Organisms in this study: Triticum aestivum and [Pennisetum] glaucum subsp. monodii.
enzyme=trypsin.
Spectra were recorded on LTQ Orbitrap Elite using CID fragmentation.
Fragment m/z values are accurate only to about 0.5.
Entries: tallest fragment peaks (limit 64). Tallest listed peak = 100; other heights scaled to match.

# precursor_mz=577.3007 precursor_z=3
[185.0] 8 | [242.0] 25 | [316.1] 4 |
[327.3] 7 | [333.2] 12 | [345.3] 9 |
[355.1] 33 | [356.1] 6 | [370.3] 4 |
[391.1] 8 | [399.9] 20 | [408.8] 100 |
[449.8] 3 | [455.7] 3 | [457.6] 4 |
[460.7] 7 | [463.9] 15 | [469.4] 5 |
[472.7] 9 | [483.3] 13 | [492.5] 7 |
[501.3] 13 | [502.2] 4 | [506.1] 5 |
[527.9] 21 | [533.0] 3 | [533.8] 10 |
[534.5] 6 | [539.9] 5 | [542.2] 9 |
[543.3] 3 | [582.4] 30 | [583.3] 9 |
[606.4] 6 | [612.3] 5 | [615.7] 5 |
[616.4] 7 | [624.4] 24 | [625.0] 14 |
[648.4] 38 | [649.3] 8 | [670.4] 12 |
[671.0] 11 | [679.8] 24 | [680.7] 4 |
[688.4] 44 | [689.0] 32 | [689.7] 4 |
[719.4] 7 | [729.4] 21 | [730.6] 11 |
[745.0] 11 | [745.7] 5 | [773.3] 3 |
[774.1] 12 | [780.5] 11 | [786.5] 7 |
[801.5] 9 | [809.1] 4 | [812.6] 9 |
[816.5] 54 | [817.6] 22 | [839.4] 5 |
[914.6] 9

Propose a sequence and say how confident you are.
[Acetyl]-AAGLQVFGQPASTDVAR 0.99

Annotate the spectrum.
242.0,b3
345.3,y3
355.1,b4
356.1,b4 M+1
399.9,y8-H2O^2+
408.8,y8^2+
463.9,y9-H2O^2+
472.7,y9^2+
483.3,b5
501.3,y10^2+
542.2,b11^2+
582.4,b6
583.3,b6 M+1
624.4,y12^2+
648.4,y6
649.3,y6 M+1
688.4,y13^2+
719.4,y7
729.4,b7
745.0,y14^2+
786.5,b8
809.1,y16^2+
816.5,y8
817.6,y8 M+1
914.6,b9

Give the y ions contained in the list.
y3, y6, y7, y8, y9, y10, y12, y13, y14 and y16.